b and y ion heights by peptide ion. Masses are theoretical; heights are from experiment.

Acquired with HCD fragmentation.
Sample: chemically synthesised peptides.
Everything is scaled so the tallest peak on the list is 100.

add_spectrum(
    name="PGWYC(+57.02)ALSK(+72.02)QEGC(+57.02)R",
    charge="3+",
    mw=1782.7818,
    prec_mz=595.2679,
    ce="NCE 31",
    masses=[175.119,392.171,504.224,521.214,649.272,722.321,848.376],
    heights=[100,5,23,7,9,5,3],
    label=["y1","y3","b4","y4","y5","y11(2+)","b7"]
)

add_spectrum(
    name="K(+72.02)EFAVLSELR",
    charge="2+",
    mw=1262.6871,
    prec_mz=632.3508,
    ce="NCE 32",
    masses=[175.119,288.203,330.166,380.716,477.234,504.278,532.293,548.271,617.362,647.340,716.430,787.467,847.456,934.536,976.499,1063.578],
    heights=[60,28,47,1,21,22,10,8,34,7,23,42,2,100,2,21],
    label=["y1","y2","b2","b6(2+)","b3","y4","y9(2+)","b4","y5","b5","y6","y7","b7","y8","b8","y9"]
)

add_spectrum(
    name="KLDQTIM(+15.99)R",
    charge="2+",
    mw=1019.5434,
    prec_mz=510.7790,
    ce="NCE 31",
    masses=[175.119,242.186,322.154,357.213,423.723,435.238,446.731,485.272,536.286,586.320,664.345,699.404,779.372,892.456],
    heights=[52,19,9,26,2,11,1,18,22,1,29,8,100,43],
    label=["y1","b2","y2","b3","b7(2+)","y3","y7(2+)","b4","y4","b5","y5","b6","y6","y7"]
)

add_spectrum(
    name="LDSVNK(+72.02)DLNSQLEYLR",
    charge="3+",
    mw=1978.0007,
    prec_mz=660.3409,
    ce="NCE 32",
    masses=[175.119,229.118,288.203,316.150,347.200,365.193,415.219,422.706,451.266,454.745,479.248,529.262,568.309,579.786,580.309,693.393,700.357,725.880,729.378,782.902,821.452,844.405,846.410,908.484,933.466,957.489,1022.527,1071.532,1135.611,1158.564,1250.638,1286.622],
    heights=[72,57,17,50,3,6,11,5,54,1,1,11,1,10,90,100,3,1,11,1,30,27,3,43,2,5,29,4,11,2,9,5],
    label=["y1","b2","y2","b3","y5(2+)","b6(2+)","b4","b7(2+)","y3","y7(2+)","b8(2+)","b5","y9(2+)","b10(2+)","y4","y5","b12(2+)","y11(2+)","b6","y12(2+)","y6","b7","b14(2+)","y7","y15(2+)","b8","y8","b9","y9","b10","y10","b11"]
)

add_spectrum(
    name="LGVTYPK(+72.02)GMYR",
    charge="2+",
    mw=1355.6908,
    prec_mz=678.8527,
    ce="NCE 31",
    masses=[171.113,175.119,270.181,338.182,371.229,412.210,493.742,526.244,534.292,544.266,631.345,726.360,823.413,986.476,1087.524,1186.593,1243.614],
    heights=[7,26,10,4,9,31,4,8,1,1,1,3,100,25,26,2,3],
    label=["b2","y1","b3","y2","b4","y6(2+)","y7(2+)","y4","b5","y8(2+)","b6","y5","y6","y7","y8","y9","y10"]
)

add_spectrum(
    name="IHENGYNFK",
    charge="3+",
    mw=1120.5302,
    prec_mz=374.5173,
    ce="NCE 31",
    masses=[147.113,147.594,190.600,204.616,247.622,251.150,286.147,294.181,314.658,380.193,408.224,488.220,494.236,504.730,551.257,628.309,714.321,742.352],
    heights=[69,1,1,3,5,47,13,53,1,20,100,9,9,6,46,11,4,1],
    label=["y1","y2(2+)","b3(2+)","y3(2+)","b4(2+)","b2","y4(2+)","y2","y5(2+)","b3","y3","b8(2+)","b4","y8(2+)","b5","y5","b6","y6"]
)

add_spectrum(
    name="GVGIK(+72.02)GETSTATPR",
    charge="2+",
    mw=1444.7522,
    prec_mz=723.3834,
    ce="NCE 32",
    masses=[157.097,175.119,214.119,272.172,327.203,367.196,373.219,444.257,527.319,545.304,560.286,616.828,733.384,862.427,919.448,1073.547,1119.564,1289.670],
    heights=[39,29,30,45,15,4,10,3,10,14,16,3,8,30,100,1,59,4],
    label=["b2","y1","b3","y2","b4","y7(2+)","y3","y4","b5","y5","y10(2+)","y11(2+)","y7","y8","y9","b11","y10","y12"]
)

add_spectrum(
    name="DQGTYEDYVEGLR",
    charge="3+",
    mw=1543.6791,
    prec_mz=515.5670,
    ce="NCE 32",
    masses=[144.605,244.093,287.171,288.203,301.114,345.224,368.703,402.162,474.267,565.225,573.336,651.304,694.268,715.333,736.399,809.295,851.426,972.358,980.468,1071.427],
    heights=[1,9,12,6,4,100,1,7,74,6,38,1,3,1,7,6,7,3,2,1],
    label=["y2(2+)","b2","y5(2+)","y2","b3","y3","y6(2+)","b4","y4","b5","y5","y11(2+)","b6","y12(2+)","y6","b7","y7","b8","y8","b9"]
)

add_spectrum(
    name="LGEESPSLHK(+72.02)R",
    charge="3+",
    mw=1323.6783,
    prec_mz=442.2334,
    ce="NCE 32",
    masses=[171.113,175.119,256.651,300.155,313.193,356.709,375.235,405.235,429.198,448.751,512.294,513.272,516.230,575.791,577.794,606.304,625.378,700.315,712.410,809.463,813.399,896.495,1025.537],
    heights=[40,49,7,8,15,9,18,100,1,52,32,37,2,3,16,93,15,3,20,67,1,27,11],
    label=["b2","y1","y3(2+)","b3","y4(2+)","y5(2+)","y2","y6(2+)","b4","y7(2+)","y3","y8(2+)","b5","b10(2+)","y9(2+)","y10(2+)","y4","b7","y5","y6","b8","y7","y8"]
)

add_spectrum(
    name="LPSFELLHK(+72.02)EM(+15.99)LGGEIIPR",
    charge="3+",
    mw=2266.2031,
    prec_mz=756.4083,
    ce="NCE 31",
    masses=[175.119,193.132,211.144,249.674,272.172,298.176,445.245,498.340,569.319,574.287,627.382,633.840,665.855,684.404,687.371,707.358,734.385,741.425,792.411,800.455,847.469,854.509,885.443,911.990,937.514,941.985,985.524,1001.545,1029.040,1077.567,1130.587,1266.673,1467.762],
    heights=[100,3,40,3,35,21,6,27,8,9,7,13,4,26,23,24,18,99,2,3,4,20,13,12,11,4,4,6,29,23,10,24,2],
    label=["y1","y3(2+)","b2","y4(2+)","y2","b3","b4","y4","b9(2+)","b5","y5","b10(2+)","y11(2+)","y6","b6","b11(2+)","y12(2+)","y7","b13(2+)","b7","y14(2+)","y8","b15(2+)","y15(2+)","b8","b16(2+)","y16(2+)","y9","y17(2+)","y18(2+)","y10","b10","y12"]
)

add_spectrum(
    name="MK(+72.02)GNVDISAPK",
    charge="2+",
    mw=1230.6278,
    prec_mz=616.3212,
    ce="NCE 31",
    masses=[147.113,244.166,315.203,332.164,359.165,389.185,402.235,422.232,459.223,503.228,515.319,550.801,602.297,630.346,717.324,729.414,843.457,900.479,988.477,1100.595],
    heights=[10,75,18,46,1,13,24,1,1,4,19,25,7,19,3,15,10,100,1,13],
    label=["y1","y2","y3","b2","b6(2+)","b3","y4","y8(2+)","b8(2+)","b4","y5","y10(2+)","b5","y6","b6","y7","y8","y9","b9","y10"]
)